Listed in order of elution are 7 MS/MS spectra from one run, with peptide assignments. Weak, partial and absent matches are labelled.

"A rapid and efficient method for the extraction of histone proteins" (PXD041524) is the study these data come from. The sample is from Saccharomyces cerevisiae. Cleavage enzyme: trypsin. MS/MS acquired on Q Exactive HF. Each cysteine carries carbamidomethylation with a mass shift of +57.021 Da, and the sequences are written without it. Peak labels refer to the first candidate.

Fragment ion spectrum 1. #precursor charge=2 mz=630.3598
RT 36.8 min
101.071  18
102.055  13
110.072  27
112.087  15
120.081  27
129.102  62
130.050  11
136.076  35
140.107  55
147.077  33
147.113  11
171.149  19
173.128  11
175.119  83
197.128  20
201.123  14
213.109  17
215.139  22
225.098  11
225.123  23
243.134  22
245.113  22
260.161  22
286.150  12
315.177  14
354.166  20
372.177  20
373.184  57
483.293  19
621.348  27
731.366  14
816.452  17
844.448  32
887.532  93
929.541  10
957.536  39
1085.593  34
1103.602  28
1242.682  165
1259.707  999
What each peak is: 175.119 -> y(1) | 887.532 -> y(7) | 1103.602 -> y(9) | 373.184 -> b(3) | 731.366 -> b(6) | 844.448 -> b(7) | 957.536 -> b(8) | 1085.593 -> b(9) | 286.150 -> y(2)-17 | 816.452 -> a(7) | 929.541 -> a(8) | 621.348 -> precursor-18^2 | 1259.707 -> precursor | 101.071 -> imm(Q) | 112.087 -> imm(R-17)
Leading candidate: RTDSK(+56.03)SILQR
Probability correct: 85%
Runners-up: none close
Modified residues: propionylation on K5
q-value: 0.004
Protein match: Valine/tyrosine/tryptophan amino-acid permease 1 (TAT1, P38085)
Location: 52-61

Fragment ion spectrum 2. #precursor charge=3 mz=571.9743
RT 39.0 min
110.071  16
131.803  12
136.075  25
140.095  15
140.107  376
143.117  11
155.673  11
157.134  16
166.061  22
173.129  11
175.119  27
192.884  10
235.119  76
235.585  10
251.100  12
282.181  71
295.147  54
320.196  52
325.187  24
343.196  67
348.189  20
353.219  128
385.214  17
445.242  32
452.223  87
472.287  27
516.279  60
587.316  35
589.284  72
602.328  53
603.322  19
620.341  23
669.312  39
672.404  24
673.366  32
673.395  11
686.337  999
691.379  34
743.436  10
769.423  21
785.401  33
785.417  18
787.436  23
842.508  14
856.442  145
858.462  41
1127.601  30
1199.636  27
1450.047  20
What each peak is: 175.119 -> y(1) | 452.223 -> y(3) | 589.284 -> y(4) | 295.147 -> y(4)^2 | 686.337 -> y(5) | 785.401 -> y(6) | 856.442 -> y(7) | 1127.601 -> y(9) | 353.219 -> b(3) | 516.279 -> b(4) | 587.316 -> b(5) | 858.462 -> b(7) | 669.312 -> y(5)-17 | 235.119 -> int PH | 282.181 -> int PK(+56.03) | 325.187 -> int ASK(+56.03)-18 | 343.196 -> int ASK(+56.03) | 445.242 -> int PK(+56.03)Y | 787.436 -> int PK(+56.03)YASK(+56.03) | 110.071 -> imm(H) | 136.075 -> imm(Y)
Leading candidate: APK(+56.03)YASK(+56.03)AVPHYNR
Probability correct: 85%
Runners-up: none close
Modified residues: propionylation on K3 and propionylation on K7
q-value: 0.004
Protein match: Large ribosomal subunit protein uL23 (RPL25, P04456)
Location: 43-56

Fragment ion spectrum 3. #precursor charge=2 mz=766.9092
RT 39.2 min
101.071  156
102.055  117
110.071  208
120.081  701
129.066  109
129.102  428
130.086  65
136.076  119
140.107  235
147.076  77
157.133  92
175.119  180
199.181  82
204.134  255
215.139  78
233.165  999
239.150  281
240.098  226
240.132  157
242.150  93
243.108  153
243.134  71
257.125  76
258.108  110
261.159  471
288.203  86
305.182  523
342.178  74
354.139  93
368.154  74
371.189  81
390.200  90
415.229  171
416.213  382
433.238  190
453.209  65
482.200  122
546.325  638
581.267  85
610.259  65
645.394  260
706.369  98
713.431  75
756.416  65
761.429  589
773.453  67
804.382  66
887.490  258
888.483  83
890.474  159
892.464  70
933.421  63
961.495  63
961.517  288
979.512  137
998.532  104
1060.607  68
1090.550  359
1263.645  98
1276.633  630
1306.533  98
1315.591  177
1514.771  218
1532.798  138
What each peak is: 175.119 -> y(1) | 887.490 -> y(7) | 261.159 -> b(2) | 390.200 -> b(3) | 804.382 -> b(8) | 933.421 -> b(9) | 233.165 -> a(2) | 1532.798 -> precursor | 257.125 -> int AAN | 371.189 -> int EK(+56.03)G | 102.055 -> imm(E) | 120.081 -> imm(F)
Leading candidate: LFEAANASEK(+56.03)GK(+56.03)R
Probability correct: 25%
Runners-up: none close

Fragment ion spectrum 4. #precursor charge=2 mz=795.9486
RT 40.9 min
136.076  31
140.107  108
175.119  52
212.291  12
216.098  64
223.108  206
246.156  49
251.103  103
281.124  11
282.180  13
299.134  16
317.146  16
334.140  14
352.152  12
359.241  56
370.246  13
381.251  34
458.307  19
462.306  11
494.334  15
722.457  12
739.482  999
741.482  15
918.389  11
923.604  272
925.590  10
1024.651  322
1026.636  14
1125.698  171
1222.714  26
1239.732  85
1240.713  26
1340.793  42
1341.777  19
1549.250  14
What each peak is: 175.119 -> y(1) | 246.156 -> y(2) | 359.241 -> y(3) | 458.307 -> y(4) | 739.482 -> y(6) | 370.246 -> y(6)^2 | 923.604 -> y(7) | 462.306 -> y(7)^2 | 1024.651 -> y(8) | 1125.698 -> y(9) | 1239.732 -> y(10) | 1340.793 -> y(11) | 251.103 -> b(2) | 352.152 -> b(3) | 722.457 -> y(6)-17 | 1222.714 -> y(10)-17 | 334.140 -> b(3)-18 | 223.108 -> a(2) | 216.098 -> int TN | 282.180 -> int K(+56.03)P | 299.134 -> int TNT-18 | 317.146 -> int TNT | 381.251 -> int PK(+56.03)V | 494.334 -> int PK(+56.03)VI | 136.076 -> imm(Y)
Leading candidate: SYTNTTK(+56.03)PK(+56.03)VIAR
Probability correct: 90%
Runners-up: none close
Modified residues: propionylation on K7 and propionylation on K9
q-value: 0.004

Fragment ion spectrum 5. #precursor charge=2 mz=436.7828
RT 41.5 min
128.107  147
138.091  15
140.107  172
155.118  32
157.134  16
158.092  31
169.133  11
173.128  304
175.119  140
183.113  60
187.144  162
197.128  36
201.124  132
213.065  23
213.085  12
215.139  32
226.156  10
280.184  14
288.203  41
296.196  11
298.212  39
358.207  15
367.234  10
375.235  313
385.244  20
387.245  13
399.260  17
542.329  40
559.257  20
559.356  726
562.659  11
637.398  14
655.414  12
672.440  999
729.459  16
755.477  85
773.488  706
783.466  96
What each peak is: 175.119 -> y(1) | 288.203 -> y(2) | 375.235 -> y(3) | 559.356 -> y(4) | 280.184 -> y(4)^2 | 672.440 -> y(5) | 773.488 -> y(6) | 387.245 -> y(6)^2 | 201.124 -> b(2) | 158.092 -> y(1)-17 | 358.207 -> y(3)-17 | 542.329 -> y(4)-17 | 655.414 -> y(5)-17 | 755.477 -> y(6)-18 | 183.113 -> b(2)-18 | 296.196 -> b(3)-18 | 173.128 -> a(2) | 187.144 -> int TL-28 | 197.128 -> int TL-18 | 215.139 -> int TL | 298.212 -> int LK(+56.03) | 367.234 -> int LK(+56.03)S-18 | 385.244 -> int LK(+56.03)S | 399.260 -> int TLK(+56.03)
Leading candidate: VTLK(+56.03)SIR
Probability correct: 90%
Runners-up: none close
Modified residues: propionylation on K4
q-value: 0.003
Protein match: Sphingolipid long chain base-responsive protein LSP1 (LSP1, Q12230)
Location: 127-133

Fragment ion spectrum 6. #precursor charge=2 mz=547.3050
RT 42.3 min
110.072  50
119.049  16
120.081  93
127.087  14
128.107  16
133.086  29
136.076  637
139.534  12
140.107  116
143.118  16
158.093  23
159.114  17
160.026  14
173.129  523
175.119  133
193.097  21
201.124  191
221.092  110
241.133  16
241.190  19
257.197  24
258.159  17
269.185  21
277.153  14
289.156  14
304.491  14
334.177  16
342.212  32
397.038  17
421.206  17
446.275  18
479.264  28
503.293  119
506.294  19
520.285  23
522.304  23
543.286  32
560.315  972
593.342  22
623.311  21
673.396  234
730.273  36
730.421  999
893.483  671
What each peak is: 175.119 -> y(1) | 446.275 -> y(3) | 503.293 -> y(4) | 560.315 -> y(5) | 673.396 -> y(6) | 730.421 -> y(7) | 893.483 -> y(8) | 201.124 -> b(2) | 421.206 -> b(4) | 158.093 -> y(1)-17 | 342.212 -> y(2)-17 | 543.286 -> y(5)-17 | 173.129 -> a(2) | 193.097 -> int YG-28 | 221.092 -> int YG | 277.153 -> int LY | 334.177 -> int LYG | 136.076 -> imm(Y)
Leading candidate: SLYGLGGSK(+56.03)R
Probability correct: 90%
Runners-up: none close
Modified residues: propionylation on K9
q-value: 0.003

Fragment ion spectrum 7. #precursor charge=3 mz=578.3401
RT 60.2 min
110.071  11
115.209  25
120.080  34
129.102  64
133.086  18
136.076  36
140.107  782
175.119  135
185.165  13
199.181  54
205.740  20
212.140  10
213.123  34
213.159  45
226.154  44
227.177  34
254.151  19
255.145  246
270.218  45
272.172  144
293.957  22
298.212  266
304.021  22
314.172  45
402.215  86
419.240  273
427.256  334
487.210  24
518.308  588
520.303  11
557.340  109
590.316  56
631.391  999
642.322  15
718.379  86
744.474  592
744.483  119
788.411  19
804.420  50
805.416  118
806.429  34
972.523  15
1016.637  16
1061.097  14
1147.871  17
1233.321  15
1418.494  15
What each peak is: 175.119 -> y(1) | 272.172 -> y(2) | 419.240 -> y(3) | 518.308 -> y(4) | 631.391 -> y(5) | 744.474 -> y(6) | 298.212 -> b(2) | 427.256 -> b(3) | 590.316 -> b(4) | 718.379 -> b(5) | 805.416 -> b(6) | 255.145 -> y(2)-17 | 402.215 -> y(3)-17 | 270.218 -> a(2) | 185.165 -> int IV-28 | 199.181 -> int II-28 | 213.159 -> int IV | 227.177 -> int II | 314.172 -> int K(+56.03)E | 120.080 -> imm(F) | 136.076 -> imm(Y)
Leading candidate: LK(+56.03)EYQSK(+56.03)IIVFPR
Probability correct: 90%
Runners-up: none close
Modified residues: propionylation on K2 and propionylation on K7
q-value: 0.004